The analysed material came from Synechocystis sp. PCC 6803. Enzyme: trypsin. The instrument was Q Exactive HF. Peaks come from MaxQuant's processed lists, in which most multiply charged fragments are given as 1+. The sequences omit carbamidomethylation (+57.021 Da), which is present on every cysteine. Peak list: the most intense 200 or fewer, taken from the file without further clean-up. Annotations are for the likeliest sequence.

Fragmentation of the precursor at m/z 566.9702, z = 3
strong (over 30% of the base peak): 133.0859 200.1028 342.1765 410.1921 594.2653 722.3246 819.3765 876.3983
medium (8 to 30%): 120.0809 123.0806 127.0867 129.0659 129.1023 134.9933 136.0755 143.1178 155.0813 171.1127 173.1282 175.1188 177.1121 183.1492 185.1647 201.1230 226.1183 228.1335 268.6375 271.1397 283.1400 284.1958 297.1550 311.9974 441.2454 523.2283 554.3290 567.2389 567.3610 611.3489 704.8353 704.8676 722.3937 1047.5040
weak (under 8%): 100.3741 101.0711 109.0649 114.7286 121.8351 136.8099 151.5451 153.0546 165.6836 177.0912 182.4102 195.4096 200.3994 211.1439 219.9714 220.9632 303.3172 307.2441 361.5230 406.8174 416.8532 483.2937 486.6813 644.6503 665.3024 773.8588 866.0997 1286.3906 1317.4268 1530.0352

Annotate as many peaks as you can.
* 175.1188 = y1 +R
* 523.2283 = y4 +CTS
* 594.2653 = y5 +A
* 665.3024 = y6 +A
* 722.3246 = y7 +G
* 819.3765 = y8 +P
* 410.1921 = y8^2+
* 876.3983 = y9 +G
* 129.0659 = b2 +AG
* 200.1028 = b3 +A
* 271.1397 = b4 +A
* 342.1765 = b5 +A
* 441.2454 = b6 +V
* 554.3290 = b7 +L
* 101.0711 = a2
* 127.0867 = int GP-CO
* 143.1178 = int AV-CO
* 155.0813 = int GP
* 171.1127 = int AV
* 226.1183 = int PGA
* 228.1335 = int GIG
* 283.1400 = int GPGA
* 284.1958 = int AVL
* 297.1550 = int PGAA

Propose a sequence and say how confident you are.
AGAAAVLVGIGPGAACTSR
Probability correct: 0.99
Next best: none found

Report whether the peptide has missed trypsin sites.
There are none.